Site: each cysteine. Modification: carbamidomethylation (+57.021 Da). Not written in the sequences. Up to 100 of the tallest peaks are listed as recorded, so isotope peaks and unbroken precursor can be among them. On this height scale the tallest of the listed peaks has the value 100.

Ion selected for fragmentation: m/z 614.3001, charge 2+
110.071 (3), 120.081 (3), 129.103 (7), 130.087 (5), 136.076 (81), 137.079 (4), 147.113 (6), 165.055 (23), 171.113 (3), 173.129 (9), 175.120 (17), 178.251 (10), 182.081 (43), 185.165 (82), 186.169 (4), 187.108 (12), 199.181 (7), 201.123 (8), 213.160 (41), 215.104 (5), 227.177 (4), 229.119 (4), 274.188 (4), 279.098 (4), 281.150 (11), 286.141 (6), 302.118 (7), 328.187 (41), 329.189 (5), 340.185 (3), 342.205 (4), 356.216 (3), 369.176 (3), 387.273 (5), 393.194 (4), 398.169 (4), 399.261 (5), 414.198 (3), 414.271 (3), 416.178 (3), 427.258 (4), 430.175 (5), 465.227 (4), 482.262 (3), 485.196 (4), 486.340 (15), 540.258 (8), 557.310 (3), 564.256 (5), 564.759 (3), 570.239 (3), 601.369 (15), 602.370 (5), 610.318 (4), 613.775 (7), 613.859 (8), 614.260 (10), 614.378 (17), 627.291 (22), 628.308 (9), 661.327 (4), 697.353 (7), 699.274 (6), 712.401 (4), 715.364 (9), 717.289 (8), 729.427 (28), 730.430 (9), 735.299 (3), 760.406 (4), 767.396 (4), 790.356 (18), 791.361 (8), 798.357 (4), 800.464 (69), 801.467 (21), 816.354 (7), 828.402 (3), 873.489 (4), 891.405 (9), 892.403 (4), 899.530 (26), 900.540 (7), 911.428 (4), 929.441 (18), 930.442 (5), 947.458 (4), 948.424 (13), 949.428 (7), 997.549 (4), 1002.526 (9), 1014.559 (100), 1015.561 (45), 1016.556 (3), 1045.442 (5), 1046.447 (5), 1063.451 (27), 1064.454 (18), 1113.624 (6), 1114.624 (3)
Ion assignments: y1 +Y (182.081), y2 +V (281.150), b2 +IV (213.160), b3 +E (342.205), b7 (715.364), b9 +MT (947.458), b5-H2O (482.262), b6-H2O (610.318), b7-H2O (697.353), b8-H2O (828.402), b9-H2O (929.441), a2 (185.165), internal VEG (286.141), internal EGTQ (416.178), imm. Y (136.076), imm. Y 13C (137.079), a2 13C (186.169), b9-H2O 13C (930.442)
Candidates:
#1 IVEGTQSMTVY | 0.99
Modifications: none; Formula: C53H86N12O19S; Calculated monoisotopic mass: 1226.5853 Da; Precursor mass error: +0.3 ppm; Bonds covered: 5 of 10; Protein match: D-xylose-binding periplasmic protein (Moth_2022, Q2RGX1); Taxon: Moorella thermoacetica; Termini: one end was not made by the enzyme; Residues the ladder does not order: I1-V2, G4-S7, M8-T9

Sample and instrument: In terms of species, the sample is from Moorella thermoacetica ATCC 39073. Experimental condition: strain: ATCC 39073. Protein digestion was performed with trypsin. The instrument in this experiment was Orbitrap Fusion Lumos; ions were fragmented by HCD.